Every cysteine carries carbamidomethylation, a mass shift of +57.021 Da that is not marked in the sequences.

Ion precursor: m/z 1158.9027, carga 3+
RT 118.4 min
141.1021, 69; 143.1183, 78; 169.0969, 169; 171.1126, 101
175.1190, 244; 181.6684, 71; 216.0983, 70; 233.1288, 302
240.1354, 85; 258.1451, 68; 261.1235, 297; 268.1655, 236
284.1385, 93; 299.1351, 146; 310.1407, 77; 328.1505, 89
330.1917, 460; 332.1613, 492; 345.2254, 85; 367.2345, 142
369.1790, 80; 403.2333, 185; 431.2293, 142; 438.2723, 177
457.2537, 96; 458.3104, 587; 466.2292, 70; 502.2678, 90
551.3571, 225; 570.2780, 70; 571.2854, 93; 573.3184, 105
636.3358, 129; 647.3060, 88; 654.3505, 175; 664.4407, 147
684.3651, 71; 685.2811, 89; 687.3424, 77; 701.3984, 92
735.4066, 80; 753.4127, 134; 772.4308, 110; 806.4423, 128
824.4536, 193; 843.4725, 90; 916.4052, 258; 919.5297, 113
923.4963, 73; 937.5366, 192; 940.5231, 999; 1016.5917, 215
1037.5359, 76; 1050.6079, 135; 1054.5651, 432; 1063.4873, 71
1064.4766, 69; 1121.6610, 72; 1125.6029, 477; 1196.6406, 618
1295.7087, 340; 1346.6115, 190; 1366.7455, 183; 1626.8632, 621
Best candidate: VAIPALTSTDYVNTIPTELEPWFPGDEDVER, tentative
Peak identities:
* 916.41 = y8
* 175.12 = y1
* 1346.61 = y11
* 403.23 = y3
* 171.11 = b2
* 647.31 = y5
* 143.12 = a2
* 1063.49 = y9

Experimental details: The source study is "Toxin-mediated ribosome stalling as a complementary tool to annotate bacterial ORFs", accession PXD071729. Organism of origin: Mycobacterium tuberculosis H37Rv. The protease used was trypsin. MS/MS acquired on Orbitrap Eclipse.